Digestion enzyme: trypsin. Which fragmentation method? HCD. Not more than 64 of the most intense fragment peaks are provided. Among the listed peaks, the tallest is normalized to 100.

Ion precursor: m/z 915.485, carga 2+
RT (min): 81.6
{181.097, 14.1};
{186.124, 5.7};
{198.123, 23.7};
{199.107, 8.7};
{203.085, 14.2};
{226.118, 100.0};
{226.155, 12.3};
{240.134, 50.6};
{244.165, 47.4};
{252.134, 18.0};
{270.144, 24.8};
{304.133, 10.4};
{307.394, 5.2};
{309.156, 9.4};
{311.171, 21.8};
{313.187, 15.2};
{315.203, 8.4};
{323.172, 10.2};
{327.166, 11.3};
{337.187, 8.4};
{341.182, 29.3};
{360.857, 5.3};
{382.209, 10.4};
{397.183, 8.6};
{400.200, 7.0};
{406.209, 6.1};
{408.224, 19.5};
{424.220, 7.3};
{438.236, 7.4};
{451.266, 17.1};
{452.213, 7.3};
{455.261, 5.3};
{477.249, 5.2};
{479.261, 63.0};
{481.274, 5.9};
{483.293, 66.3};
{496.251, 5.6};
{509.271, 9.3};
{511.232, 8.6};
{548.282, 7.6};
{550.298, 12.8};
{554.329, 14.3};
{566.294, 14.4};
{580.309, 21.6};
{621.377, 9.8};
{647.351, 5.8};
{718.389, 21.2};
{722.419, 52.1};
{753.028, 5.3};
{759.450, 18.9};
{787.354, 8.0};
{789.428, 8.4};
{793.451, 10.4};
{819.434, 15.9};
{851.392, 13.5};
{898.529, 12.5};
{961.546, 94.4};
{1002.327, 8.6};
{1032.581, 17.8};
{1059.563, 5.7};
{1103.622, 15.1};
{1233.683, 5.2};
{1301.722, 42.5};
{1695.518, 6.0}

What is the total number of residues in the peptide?
20 residues in total.

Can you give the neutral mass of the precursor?
Computed: 1828.955 Da. Method: (m/z − 1.00728) × 2.

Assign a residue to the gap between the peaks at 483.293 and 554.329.
A residue mass of 71.037, that of alanine (A), matches the observed gap of 71.036.

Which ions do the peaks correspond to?
203.085 [b2]; 226.155 [y2-H2O]; 240.134 [int AAP]; 244.165 [y2]; 252.134 [int PTA-H2O]; 270.144 [int PTA]; 304.133 [b3]; 309.156 [int TPQ-H2O]; 311.171 [int AAPA]; 315.203 [y3]; 323.172 [int PQP]; 327.166 [int TPQ]; 337.187 [int PAAP]; 341.182 [int PTAA]; 408.224 [int PAAPA]; 424.220 [int TPQP]; 438.236 [int PTAAP]; 479.261 [int PAAPAA]; 481.274 [y11++]; 483.293 [y5]; 509.271 [int PTAAPA]; 511.232 [b5-H2O]; 554.329 [y6]; 566.294 [int PQPTAA]; 722.419 [y8]; 793.451 [y9]; 961.546 [y11]; 1032.581 [y12]; 1103.622 [y13]; 1301.722 [y15]

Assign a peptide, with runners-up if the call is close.
AMTPQPTAAPAAPAAPAAPK
Chance of being right: 99%

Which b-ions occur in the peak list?
b2 and b3.

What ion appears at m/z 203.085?
The ion at m/z 203.085 is b2, corresponding to the first 2 residues (AM), charge 1+.

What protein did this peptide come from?
Chlorosome envelope protein H (csmH, H2VFJ1), residues 187 to 206.